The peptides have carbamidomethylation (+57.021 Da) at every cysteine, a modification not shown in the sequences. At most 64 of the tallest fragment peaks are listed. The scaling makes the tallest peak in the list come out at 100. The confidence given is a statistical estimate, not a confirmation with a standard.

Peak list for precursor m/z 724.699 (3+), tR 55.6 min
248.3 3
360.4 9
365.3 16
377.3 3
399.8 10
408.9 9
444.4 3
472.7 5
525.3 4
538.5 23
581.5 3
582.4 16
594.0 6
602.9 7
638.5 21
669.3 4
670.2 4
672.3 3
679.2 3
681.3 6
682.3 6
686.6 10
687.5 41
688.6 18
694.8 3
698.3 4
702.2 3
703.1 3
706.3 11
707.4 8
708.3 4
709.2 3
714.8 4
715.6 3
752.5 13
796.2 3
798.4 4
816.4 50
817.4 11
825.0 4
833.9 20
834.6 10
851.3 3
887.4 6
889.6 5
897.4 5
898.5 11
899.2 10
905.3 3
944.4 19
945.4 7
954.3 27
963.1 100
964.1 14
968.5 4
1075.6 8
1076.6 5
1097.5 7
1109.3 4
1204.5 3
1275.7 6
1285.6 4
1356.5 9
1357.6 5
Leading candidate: IK(+6.02)EEYEVAEMGAPHGSASVR(+6.02) - 99%
Modifications: a heavy SILAC label on K2 and a heavy SILAC label on R20; Chemical formula: C80[13C]12H146N26O32S; Monoisotopic mass: 2171.0720 Da; Bonds covered: 13 of 19; From protein: Interferon-induced transmembrane protein 3 (Ifitm3, Q9CQW9); Taxon: Mus musculus
Fragment assignments:
248.3: b2
360.4: y7^2 or b3-17
377.3: b3
399.8: b6^2
408.9: y8^2
444.4: y9^2
472.7: y10^2
525.3: y5
538.5: y11^2
582.4: y6
638.5: y13^2
669.3: b5
687.5: y19^3 or y14^2
752.5: y15^2
816.4: y8
817.4: y8 isotope
833.9: y16^2
887.4: y9
897.4: b7
898.5: y17^2
944.4: y10
945.4: y10 isotope
954.3: y18-18^2 or y18-17^2
963.1: y18^2
968.5: b8
1075.6: y11
1076.6: y11 isotope
1097.5: b9
1204.5: y12
1275.7: y13
1285.6: b11
1356.5: b12
1357.6: b12 isotope

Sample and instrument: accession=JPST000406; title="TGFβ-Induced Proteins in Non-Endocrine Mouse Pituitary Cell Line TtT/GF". The sample material stems from Mus musculus. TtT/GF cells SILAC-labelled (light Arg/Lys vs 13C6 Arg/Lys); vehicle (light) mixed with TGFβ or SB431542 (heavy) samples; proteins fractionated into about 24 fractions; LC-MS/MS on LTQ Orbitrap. Sample details: strain: TtT/GF; material: cultured cells; silac mix: vehicle (light) and TGFβ (heavy); fraction: fraction 6. Protease for the digest: trypsin. Analysis was carried out on LTQ Orbitrap. MS2 resolution: low (0.5 m/z tolerance).